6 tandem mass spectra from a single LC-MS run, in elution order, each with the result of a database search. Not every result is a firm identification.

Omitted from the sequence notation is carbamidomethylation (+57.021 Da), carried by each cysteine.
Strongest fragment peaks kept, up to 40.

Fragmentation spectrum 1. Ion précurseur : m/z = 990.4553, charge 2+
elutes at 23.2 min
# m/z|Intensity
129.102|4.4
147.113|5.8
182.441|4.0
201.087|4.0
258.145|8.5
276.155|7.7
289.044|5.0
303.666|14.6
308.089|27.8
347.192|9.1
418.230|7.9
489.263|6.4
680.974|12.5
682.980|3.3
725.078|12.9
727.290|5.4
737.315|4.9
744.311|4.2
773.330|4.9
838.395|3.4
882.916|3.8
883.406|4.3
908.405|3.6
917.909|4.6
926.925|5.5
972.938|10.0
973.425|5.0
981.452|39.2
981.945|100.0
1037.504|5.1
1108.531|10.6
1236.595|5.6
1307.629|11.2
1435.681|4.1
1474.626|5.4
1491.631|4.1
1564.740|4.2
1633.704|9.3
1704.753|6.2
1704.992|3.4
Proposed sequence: unknown

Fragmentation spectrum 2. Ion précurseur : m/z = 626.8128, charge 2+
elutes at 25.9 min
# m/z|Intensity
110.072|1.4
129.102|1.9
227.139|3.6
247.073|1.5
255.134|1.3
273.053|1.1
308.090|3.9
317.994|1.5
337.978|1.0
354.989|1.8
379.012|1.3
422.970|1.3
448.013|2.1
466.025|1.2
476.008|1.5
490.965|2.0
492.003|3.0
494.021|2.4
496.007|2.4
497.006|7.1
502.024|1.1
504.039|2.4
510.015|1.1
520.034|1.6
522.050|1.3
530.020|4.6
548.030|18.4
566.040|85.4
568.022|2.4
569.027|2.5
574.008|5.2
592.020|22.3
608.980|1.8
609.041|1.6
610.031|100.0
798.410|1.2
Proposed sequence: (+26)-DLEAHIDTANK
ID confidence: very low
Peak identities: a2 227.139, y1-H2O 129.102, imm. H 110.072, b2 255.134, y7 798.410

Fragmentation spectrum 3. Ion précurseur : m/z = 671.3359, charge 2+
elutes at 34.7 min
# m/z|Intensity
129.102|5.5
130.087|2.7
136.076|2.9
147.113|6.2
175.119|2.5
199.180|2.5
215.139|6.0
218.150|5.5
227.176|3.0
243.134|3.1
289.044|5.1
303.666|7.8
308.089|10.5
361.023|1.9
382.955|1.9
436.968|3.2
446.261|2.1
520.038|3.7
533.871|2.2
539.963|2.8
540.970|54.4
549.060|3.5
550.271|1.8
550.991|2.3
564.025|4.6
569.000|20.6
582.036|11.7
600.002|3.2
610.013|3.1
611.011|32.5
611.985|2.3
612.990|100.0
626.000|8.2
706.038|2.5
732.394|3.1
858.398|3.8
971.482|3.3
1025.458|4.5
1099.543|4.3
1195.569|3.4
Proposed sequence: LEQLFQDEVAK with a sodium ion in place of a proton (+21.982 Da) (unlocalised)
ID confidence: low
Peak identities: y1 147.113, a2 215.139, y1-H2O 129.102, y2 218.150, b8 1025.458, y9 1099.543, y7 858.398, b10 1195.569, y8 971.482, b2 243.134, y1-NH3 130.087, y4 446.261, y9++ 550.271

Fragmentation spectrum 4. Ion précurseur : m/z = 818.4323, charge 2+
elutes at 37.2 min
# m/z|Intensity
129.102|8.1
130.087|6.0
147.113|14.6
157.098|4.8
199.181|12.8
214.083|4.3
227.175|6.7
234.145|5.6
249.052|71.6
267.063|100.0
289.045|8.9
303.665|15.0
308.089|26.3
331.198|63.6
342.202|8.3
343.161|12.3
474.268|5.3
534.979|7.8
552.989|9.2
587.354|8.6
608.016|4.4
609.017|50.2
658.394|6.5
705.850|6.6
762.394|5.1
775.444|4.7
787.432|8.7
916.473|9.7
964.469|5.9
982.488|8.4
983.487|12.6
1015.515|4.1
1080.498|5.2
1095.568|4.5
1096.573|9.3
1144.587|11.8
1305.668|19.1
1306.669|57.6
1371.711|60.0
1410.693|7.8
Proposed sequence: LLDAQLSTGGIVDPSK and a sodium ion in place of a proton (+21.982 Da), position not fixed by the fragments
ID confidence: low
Peak identities: y3 331.198, b13 1305.668, y1 147.113, a2 199.181, y10 982.488, b3 342.202, y1-H2O 129.102, b2 227.175, y1-NH3 130.087, y10-H2O 964.469, y2 234.145, y11 1095.568

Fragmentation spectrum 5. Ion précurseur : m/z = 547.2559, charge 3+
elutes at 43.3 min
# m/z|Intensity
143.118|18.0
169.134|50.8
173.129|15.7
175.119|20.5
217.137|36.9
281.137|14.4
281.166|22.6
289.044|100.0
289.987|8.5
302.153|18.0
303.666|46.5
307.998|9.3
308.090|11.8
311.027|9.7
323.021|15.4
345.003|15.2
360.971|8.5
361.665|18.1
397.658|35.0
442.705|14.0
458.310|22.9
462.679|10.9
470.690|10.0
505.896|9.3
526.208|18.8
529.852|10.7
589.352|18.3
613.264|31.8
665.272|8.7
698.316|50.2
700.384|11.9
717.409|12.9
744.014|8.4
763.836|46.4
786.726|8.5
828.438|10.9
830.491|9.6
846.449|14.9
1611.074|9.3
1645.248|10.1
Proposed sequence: IMGIPEDEQMGLLR with a calcium ion in place of two protons (+37.947 Da); the site is not settled
ID confidence: fairly high
Protein match: Myosin-9 (Myh9, Q8VDD5)
Peak identities: y12++ 698.316, y13++ 763.836, a2 217.137, y10++ 613.264, y4 458.310, y1 175.119, y5 589.352, b3 302.153, y7 846.449, y6 717.409, y6-NH3 700.384, y7-H2O 828.438

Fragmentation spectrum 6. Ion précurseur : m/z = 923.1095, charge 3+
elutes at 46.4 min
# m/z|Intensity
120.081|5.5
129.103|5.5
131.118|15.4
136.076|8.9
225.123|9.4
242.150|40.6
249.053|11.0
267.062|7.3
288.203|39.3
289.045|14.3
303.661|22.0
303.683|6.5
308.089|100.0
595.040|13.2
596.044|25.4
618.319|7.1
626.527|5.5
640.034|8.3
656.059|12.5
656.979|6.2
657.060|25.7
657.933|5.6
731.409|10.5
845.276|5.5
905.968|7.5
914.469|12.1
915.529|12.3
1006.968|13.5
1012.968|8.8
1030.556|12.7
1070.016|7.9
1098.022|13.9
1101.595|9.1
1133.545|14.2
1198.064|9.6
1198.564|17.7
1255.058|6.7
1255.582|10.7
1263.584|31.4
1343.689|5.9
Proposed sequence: LQMEAGLCEEQLNQADALLQSDIR with a sodium ion in place of a proton (+21.982 Da); the site is not settled
ID confidence: fairly high
Protein match: Plectin (Plec, Q9QXS1)
Peak identities: b2 242.150, y2 288.203, y22++ 1263.584, y21++ 13C 1198.564, y20++ 1133.545, y19++ 1098.022, y9 1030.556, y8 915.529, y6 731.409, y21++ 1198.064, b2-NH3 225.123, y10 1101.595, y17++ 1012.968, y5 618.319, y22-NH3++ 1255.058, y12 1343.689

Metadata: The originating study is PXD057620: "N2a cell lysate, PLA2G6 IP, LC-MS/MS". The sample is from Mus musculus. Sample conditions: strain: N2a; material: cell lysate; treatment: PLA2G6 antibody pull-down; medium: DMEM with 10% fetal bovine serum; extract: co-immunoprecipitation, in-gel trypsin digest. The enzyme used for digestion was trypsin. For these measurements the instrument was Q Exactive and fragmentation was done by HCD.